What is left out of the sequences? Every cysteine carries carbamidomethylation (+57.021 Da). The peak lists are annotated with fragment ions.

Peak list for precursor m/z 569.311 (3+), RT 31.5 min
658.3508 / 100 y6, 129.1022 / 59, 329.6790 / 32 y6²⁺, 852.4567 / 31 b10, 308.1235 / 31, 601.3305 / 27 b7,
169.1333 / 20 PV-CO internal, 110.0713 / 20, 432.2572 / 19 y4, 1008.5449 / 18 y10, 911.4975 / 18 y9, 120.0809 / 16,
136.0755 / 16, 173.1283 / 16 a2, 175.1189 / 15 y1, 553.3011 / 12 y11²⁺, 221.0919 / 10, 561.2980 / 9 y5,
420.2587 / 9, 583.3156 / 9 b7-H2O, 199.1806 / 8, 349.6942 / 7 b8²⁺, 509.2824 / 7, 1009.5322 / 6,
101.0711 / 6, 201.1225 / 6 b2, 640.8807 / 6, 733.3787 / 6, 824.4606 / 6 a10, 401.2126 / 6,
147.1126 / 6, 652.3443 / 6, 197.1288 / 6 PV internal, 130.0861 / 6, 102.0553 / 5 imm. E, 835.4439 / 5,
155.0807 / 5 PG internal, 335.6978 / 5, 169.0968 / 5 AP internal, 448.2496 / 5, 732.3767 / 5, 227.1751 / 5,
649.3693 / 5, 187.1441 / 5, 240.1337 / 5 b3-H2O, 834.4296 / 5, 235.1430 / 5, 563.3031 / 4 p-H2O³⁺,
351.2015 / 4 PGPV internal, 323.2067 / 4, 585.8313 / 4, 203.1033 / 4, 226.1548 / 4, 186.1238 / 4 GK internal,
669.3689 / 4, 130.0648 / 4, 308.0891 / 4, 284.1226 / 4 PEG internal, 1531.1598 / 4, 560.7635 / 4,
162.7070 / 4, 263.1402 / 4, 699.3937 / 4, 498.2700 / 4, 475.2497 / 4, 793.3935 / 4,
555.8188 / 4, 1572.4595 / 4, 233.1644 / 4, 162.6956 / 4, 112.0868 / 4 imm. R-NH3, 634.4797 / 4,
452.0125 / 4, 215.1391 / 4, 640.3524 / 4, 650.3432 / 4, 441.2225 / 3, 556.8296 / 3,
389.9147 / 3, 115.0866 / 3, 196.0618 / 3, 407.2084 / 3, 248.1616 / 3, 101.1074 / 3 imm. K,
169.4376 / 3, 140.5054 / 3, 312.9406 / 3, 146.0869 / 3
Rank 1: SLGKGSAPPGPVPEGSIR (99%)
Formula: C74H124N22O24 | Calculated monoisotopic mass: 1704.9159 Da | Protein: Glutathione S-transferase omega-1 (GSTO1, P78417) | Protein positions: 8-25 | Protein's organism: Homo sapiens | Observed mass: 1704.911 Da | Order taken from the database: S1-L2, G3-A7, P11-V12, G15-I17

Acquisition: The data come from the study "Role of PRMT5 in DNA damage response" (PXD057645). The sample originates from Homo sapiens. Digestion of the proteins employed trypsin. Measured on Orbitrap Exploris 240 (HCD).